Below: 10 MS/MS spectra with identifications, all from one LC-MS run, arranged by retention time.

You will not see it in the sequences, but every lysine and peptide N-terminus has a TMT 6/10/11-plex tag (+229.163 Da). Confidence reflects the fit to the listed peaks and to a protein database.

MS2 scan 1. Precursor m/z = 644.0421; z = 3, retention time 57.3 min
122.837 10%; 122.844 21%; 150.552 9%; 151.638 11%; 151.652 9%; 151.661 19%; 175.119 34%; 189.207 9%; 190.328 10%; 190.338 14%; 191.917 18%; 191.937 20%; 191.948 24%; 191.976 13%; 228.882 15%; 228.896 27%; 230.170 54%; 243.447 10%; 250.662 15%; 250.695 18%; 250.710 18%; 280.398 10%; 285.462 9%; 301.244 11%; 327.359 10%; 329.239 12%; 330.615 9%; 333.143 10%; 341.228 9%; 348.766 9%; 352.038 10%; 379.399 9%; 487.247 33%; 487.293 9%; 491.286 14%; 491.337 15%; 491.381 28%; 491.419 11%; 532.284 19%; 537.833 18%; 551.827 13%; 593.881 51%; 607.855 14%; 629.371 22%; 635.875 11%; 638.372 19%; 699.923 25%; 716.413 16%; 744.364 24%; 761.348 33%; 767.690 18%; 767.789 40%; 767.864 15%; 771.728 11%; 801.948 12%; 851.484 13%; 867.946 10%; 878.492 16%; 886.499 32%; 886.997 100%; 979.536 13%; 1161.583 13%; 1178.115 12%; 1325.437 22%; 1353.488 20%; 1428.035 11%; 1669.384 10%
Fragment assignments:
ion	m/z
y1 +R	175.12
y5	532.28
y7 +PD	744.36
y9^2 +IK	607.86
b1 +V	329.24
b5	716.41
b7^2 +IK	593.88
b9^2 +PD	699.92
a1	301.24
precursor-17^3	638.37
intact tag	230.17
Possible identities:
* VNSSVIKPDNAATR (0.90)
Modified residues: only the fixed ones | Elemental formula: C77[13C]8H146N22[15N]2O26 | Cleavages seen: 5 of 13 | Protein match: Large ribosomal subunit protein uL30 (rpmD, J7MDT1) | Protein positions: 31-44

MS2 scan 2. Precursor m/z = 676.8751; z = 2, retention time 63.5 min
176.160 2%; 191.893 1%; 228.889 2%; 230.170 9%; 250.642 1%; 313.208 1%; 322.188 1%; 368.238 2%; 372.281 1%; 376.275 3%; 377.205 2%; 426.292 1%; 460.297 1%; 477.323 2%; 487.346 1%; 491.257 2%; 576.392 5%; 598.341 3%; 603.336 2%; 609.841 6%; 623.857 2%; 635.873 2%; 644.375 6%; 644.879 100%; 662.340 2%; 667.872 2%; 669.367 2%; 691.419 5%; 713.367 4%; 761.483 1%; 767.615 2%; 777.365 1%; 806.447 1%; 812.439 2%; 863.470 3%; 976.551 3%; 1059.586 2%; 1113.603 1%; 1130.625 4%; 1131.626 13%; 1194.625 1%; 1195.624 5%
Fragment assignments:
ion	m/z
y1 +K	376.28
y2 +T	477.32
y3 +V	576.39
y4 +D	691.42
y5 +D	806.45
y6 +G	863.47
y7 +L	976.55
b1 +M(ox)	377.21
b4 +LGD	662.34
b5 +D	777.37
y2-17	460.30
b2-64	426.29
b4-64	598.34
b5-64	713.37
b6-64	812.44
precursor-64^2	644.88
precursor-18^2	667.87
intact tag	230.17
Possible identities:
* M(ox)LGDDVTK (0.90)
Modified residues: oxidation on M1 | Elemental formula: C52[13C]8H103N11[15N]2O19S | Cleavages seen: 7 of 7

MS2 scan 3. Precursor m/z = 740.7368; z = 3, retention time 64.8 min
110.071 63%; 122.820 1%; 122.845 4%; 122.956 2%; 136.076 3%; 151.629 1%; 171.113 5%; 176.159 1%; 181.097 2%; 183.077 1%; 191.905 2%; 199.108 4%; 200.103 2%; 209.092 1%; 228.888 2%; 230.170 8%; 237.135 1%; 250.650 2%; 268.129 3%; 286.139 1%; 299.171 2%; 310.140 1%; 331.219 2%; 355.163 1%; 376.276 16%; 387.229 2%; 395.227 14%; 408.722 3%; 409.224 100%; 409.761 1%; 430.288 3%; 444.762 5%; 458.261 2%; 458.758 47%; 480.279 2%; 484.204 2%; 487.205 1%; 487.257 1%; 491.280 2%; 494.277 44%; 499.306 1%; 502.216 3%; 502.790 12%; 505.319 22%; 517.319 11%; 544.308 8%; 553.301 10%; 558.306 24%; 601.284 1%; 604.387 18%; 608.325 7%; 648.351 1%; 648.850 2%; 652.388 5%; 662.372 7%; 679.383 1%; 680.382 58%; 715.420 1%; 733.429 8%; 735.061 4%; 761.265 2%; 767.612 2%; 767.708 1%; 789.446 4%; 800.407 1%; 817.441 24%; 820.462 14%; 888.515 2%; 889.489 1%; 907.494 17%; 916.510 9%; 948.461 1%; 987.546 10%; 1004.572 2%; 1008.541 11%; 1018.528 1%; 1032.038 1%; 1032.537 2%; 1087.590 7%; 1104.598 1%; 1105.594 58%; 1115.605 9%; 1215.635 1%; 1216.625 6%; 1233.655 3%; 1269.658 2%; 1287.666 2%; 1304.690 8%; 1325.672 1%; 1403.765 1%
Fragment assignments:
ion	m/z
y1 +K	376.28
y2 +E	505.32
y3 +V	604.39
y4 +E	733.43
y5 +S	820.46
y6 +S	907.49
y7 +T	1008.54
y8 +P	1105.59
y8^2	553.30
y9 +Q	1233.66
y10 +A	1304.69
y11 +V	1403.77
b1 +T	331.22
b2 +V	430.29
b3 +S	517.32
b4 +Y	680.38
b5 +H	817.44
b5^2	409.22
b6 +V	916.51
b6^2	458.76
b7 +A	987.55
b7^2	494.28
b8 +Q	1115.61
b8^2	558.31
y4-18	715.42
y6-18	889.49
y8-18	1087.59
y9-18	1215.64
y9-17	1216.63
y9-18^2	608.33
y10-17	1287.67
b3-18	499.31
b4-18	662.37
b10-18^2	648.35
b10-17^2	648.85
a4	652.39
a5	789.45
a6	888.52
precursor-17^3	735.06
internal VA	171.11
internal PT-18	181.10
internal PT	199.11
internal AQ	200.10
internal HV	237.14
internal PTS-18	268.13
internal PTS	286.14
internal VAQ	299.17
internal PTSSE	502.22
internal PTSSEV	601.28
immonium H	110.07
immonium Y	136.08
intact tag	230.17
Possible identities:
* TVSYHVAQPTSSEVEK (0.99)
Modified residues: only the fixed ones | Elemental formula: C92[13C]8H160N22[15N]2O32 | Cleavages seen: 15 of 15 | Protein match: GntR family transcriptional regulator (BWR10_08855, A0A0E3CNJ0) | Protein positions: 98-113

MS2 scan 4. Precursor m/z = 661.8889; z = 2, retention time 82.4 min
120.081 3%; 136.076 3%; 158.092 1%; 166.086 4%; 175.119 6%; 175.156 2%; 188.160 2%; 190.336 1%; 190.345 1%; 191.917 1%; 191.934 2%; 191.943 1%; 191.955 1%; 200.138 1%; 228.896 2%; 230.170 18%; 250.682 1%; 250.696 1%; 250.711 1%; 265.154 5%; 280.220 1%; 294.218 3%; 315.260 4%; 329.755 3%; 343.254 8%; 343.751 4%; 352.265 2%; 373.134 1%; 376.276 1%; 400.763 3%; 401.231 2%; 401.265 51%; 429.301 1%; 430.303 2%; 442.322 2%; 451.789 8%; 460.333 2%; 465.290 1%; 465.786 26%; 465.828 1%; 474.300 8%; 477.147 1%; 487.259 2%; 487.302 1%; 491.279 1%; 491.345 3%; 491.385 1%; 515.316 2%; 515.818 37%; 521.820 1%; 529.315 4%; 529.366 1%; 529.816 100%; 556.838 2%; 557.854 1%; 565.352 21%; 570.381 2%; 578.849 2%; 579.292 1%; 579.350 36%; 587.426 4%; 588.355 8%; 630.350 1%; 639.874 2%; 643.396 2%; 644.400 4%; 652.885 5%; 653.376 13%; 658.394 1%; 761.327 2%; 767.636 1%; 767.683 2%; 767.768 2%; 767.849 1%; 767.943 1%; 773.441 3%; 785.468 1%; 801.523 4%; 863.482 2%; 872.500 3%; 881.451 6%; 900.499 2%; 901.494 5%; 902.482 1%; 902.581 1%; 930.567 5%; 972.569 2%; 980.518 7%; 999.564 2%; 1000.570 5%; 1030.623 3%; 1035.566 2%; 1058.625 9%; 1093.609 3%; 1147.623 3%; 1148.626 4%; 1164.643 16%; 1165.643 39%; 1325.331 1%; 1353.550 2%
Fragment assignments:
ion	m/z
y1 +R	175.12
y8	881.45
y9 +V	980.52
b1 +L	343.25
b2 +V	442.32
b4 +GA	570.38
b6 +TN	785.47
b7 +S	872.50
b8 +Y	1035.57
y1-17	158.09
a1	315.26
precursor-18^2	652.89
precursor-17^2	653.38
immonium Y	136.08
intact tag	230.17
Possible identities:
* LVGATNSYIR (0.90)
Modified residues: only the fixed ones | Elemental formula: C56[13C]4H100N15[15N]O17 | Cleavages seen: 7 of 9

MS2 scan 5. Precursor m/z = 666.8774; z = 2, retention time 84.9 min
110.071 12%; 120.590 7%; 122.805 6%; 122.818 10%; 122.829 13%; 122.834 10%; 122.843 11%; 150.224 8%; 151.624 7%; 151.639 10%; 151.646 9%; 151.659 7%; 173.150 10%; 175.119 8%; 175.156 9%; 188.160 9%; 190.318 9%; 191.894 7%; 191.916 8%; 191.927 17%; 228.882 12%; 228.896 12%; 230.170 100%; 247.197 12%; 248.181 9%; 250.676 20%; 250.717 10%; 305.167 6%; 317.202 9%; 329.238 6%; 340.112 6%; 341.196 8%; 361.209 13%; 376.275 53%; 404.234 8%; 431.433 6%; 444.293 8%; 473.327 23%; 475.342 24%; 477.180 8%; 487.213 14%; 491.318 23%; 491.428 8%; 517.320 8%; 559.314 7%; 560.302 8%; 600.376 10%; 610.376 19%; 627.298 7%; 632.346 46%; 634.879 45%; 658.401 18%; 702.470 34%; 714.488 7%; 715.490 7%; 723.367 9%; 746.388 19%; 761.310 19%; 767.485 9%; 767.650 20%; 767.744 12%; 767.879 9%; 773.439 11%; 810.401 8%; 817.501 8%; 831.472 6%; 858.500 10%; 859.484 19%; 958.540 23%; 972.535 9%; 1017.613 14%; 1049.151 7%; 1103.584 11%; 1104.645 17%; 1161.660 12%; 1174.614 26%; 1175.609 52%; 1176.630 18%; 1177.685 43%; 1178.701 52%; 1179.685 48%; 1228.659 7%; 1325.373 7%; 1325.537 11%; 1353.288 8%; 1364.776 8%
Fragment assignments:
ion	m/z
y1 +K	376.28
y3 +SF	610.38
y4 +Y	773.44
y6 +AQ	972.54
b1 +M	361.21
b3 +AQ	560.30
b4 +Y	723.37
b5 +S	810.40
intact tag	230.17
Possible identities:
* MAQYSFK (0.90)
Modified residues: only the fixed ones | Elemental formula: C56[13C]8H99N11[15N]2O15S | Cleavages seen: 5 of 6

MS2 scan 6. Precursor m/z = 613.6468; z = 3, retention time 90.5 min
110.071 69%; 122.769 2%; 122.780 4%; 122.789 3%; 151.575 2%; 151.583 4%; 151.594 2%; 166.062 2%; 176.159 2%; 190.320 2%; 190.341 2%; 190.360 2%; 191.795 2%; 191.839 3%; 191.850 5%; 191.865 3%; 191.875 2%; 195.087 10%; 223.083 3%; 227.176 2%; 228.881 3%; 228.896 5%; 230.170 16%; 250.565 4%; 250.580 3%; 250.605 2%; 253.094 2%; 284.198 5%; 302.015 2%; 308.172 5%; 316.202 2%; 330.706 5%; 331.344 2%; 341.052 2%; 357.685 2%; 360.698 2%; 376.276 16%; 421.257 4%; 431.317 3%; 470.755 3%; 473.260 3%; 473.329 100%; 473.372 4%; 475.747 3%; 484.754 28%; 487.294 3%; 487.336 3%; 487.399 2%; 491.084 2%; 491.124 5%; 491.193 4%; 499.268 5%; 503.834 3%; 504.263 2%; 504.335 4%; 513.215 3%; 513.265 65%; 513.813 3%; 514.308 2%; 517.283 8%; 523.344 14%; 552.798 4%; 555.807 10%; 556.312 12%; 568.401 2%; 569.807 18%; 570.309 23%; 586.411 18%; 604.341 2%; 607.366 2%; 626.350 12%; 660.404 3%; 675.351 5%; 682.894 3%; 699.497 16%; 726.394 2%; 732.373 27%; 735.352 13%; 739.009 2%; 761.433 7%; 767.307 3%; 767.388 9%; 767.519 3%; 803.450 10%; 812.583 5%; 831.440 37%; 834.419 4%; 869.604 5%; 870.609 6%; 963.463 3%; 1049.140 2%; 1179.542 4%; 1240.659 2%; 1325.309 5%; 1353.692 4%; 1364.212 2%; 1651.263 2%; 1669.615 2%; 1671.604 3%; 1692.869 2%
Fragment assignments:
ion	m/z
y1 +K	376.28
y2 +F	523.34
y3 +H	660.40
y3^2	330.71
y7^2	552.80
b3 +ADG	473.26
b5 +FD	735.35
b6 +V	834.42
b7 +E	963.46
b9 +TD	1179.54
immonium H	110.07
intact tag	230.17
Possible identities:
* ADGFDVETDHFK (0.99)
Modified residues: only the fixed ones | Elemental formula: C77[13C]8H125N17[15N]2O26 | Cleavages seen: 7 of 11
Further peaks fit a co-eluting peptide: TADASGVHGIIIPK (3+, m/z 613.04): y2 473.33, b3 517.28, y3 586.41, b5 675.35, y4 699.50, b6 732.37, y5 812.58, b7 831.44, y6 869.60

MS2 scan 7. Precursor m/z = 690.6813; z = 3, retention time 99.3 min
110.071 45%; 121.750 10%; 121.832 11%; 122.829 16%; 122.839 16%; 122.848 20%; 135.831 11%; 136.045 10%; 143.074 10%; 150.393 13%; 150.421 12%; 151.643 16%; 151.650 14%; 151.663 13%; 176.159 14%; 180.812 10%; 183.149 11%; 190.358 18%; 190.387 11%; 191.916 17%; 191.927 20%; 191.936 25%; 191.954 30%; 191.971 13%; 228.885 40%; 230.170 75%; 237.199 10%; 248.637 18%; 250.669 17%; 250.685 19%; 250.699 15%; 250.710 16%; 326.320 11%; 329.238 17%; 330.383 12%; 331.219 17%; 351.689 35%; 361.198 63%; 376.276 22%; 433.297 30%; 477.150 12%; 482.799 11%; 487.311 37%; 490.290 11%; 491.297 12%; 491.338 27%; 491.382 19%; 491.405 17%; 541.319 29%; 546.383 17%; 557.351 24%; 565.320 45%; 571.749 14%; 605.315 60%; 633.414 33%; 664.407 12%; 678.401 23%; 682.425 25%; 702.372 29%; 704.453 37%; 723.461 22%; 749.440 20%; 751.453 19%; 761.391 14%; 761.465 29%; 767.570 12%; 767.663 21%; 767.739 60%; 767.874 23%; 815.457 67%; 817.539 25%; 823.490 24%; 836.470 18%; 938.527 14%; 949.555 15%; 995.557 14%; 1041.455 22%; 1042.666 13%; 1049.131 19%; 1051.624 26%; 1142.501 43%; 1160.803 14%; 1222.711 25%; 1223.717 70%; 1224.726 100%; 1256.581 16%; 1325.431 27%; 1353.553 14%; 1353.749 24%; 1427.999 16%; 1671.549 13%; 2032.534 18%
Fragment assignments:
ion	m/z
y2 +WR	361.20
y9	1041.46
y10 +T	1142.50
y10^2	571.75
b2 +M(ox)L	490.29
b3 +D	605.32
b4 +P	702.37
b5 +L	815.46
b3-64	541.32
b5-64	751.45
immonium H	110.07
intact tag	230.17
Possible identities:
* M(ox)LDPLLTGGGQEHDWR (0.90)
Modified residues: oxidation on M1 | Elemental formula: C87[13C]4H141N24[15N]O28S | Cleavages seen: 7 of 15
Further peaks fit a co-eluting peptide: TAYLASIGK (2+, m/z 691.43): y1 376.28, y2 433.30, y3 546.38, b3 565.32, y4 633.41, b4 678.40, y5 704.45, b5 749.44, y6 817.54, b6 836.47, b7 949.56

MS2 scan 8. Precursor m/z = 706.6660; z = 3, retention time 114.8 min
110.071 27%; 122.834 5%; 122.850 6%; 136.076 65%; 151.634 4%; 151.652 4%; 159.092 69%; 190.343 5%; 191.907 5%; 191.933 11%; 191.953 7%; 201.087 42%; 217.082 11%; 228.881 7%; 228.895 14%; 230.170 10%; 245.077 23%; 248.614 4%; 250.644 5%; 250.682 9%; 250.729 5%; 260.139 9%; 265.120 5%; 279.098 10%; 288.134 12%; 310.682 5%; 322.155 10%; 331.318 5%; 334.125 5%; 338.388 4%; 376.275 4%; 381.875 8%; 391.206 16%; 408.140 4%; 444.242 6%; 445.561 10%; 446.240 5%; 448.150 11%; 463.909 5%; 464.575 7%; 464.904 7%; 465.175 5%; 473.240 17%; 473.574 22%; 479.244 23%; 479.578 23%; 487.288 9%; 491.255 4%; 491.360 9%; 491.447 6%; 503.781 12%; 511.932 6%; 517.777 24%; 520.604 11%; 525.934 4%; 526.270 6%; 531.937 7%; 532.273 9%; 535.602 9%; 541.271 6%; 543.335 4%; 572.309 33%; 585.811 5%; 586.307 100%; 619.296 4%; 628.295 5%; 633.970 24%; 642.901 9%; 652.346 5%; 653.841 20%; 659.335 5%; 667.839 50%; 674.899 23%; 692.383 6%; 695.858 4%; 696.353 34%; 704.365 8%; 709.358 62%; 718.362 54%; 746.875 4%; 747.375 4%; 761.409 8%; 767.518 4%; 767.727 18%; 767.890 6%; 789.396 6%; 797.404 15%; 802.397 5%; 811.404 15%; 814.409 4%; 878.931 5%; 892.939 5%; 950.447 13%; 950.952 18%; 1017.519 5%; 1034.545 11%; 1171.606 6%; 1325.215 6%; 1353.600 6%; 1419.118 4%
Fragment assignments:
ion	m/z
y3 +DEA	334.13
b6^2	444.24
b7 +F	1034.55
b7^2	517.78
b8 +H	1171.61
b8^2	586.31
b9^2 +Y	667.84
b10^2 +T	718.36
b11^2 +W	811.40
b12^2 +Y	892.94
b13^2 +D	950.45
y2-18	201.09
b7-17	1017.52
b10-18^2	709.36
b11-18^2	802.40
internal DE-28	217.08
internal DE	245.08
internal TW-28	260.14
internal YT	265.12
internal YD	279.10
internal TW	288.13
internal YDE	408.14
internal WYD	465.18
immonium H	110.07
immonium Y	136.08
immonium W	159.09
intact tag	230.17
b13^2 iso1	950.95
Possible identities:
* TDRDGIFHYTWYDEA (0.99)
Modified residues: only the fixed ones | Elemental formula: C94[13C]4H133N22[15N]O30 | Cleavages seen: 8 of 14

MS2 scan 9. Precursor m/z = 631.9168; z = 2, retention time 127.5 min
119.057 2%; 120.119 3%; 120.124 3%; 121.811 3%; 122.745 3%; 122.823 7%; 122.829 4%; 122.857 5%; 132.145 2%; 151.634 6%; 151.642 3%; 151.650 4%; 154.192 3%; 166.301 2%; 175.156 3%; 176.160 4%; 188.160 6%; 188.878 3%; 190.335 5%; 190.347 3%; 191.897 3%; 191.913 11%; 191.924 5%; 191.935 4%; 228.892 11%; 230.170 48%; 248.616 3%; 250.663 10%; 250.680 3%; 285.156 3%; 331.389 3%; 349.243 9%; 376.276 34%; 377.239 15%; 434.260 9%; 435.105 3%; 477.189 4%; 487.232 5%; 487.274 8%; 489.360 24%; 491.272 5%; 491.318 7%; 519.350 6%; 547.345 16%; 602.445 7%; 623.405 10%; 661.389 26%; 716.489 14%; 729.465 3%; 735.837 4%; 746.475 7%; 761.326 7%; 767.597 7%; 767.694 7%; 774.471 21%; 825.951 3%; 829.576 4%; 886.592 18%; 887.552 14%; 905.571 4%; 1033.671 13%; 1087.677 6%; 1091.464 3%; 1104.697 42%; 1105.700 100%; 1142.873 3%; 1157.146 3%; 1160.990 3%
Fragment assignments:
ion	m/z
y1 +K	376.28
y2 +I	489.36
y3 +I	602.45
y4 +N	716.49
y5 +L	829.58
y6 +G	886.59
b1 +F	377.24
b2 +G	434.26
b3 +L	547.35
b4 +N	661.39
b5 +I	774.47
b6 +I	887.55
a1	349.24
a3	519.35
a5	746.48
precursor-17^2	623.41
internal GLN	285.16
intact tag	230.17
Possible identities:
* FGLNIIK (0.99)
Modified residues: only the fixed ones | Elemental formula: C55[13C]8H105N11[15N]2O13 | Cleavages seen: 6 of 6 | Protein match: GMP synthase [glutamine-hydrolyzing] (guaA, O85192) | Protein positions: 276-282

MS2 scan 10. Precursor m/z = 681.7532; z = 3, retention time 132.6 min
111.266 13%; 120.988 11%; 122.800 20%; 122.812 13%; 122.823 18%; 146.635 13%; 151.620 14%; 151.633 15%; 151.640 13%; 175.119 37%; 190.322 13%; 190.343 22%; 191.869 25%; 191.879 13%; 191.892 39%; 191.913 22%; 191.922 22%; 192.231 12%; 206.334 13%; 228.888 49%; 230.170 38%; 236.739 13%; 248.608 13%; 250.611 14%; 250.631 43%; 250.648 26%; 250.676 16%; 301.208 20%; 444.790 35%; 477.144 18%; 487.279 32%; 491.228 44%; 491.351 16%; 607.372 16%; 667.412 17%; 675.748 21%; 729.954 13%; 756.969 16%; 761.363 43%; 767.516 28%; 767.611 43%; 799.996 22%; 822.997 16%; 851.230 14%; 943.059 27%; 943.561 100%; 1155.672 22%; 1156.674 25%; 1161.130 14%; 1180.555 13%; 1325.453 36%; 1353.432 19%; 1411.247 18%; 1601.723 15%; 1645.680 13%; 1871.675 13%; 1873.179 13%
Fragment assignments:
ion	m/z
y1 +R	175.12
y11	1155.67
y12^2 +K	756.97
b1 +A	301.21
b4^2 +VMK	444.79
b7^2 +PVE	607.37
precursor-18^3	675.75
intact tag	230.17
y11 iso1	1156.67
Possible identities:
* AVMKPVEGTILTVAR (0.90)
Modified residues: only the fixed ones | Elemental formula: C86[13C]8H165N21[15N]2O24S | Cleavages seen: 5 of 14

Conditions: Organism(s): Lacticaseibacillus rhamnosus. Conditions of this sample: strain: BS-Pro-8 (KCTC 15876BP); material: bacterial vesicles (extracellular vesicles and cell-derived vesicles, pooled); method: TMT 6-plex, nano-LC C18, Orbitrap Exploris 480; tmt channels: extracellular vesicles and cell-derived vesicles. The proteins underwent trypsin digestion. These are HCD spectra.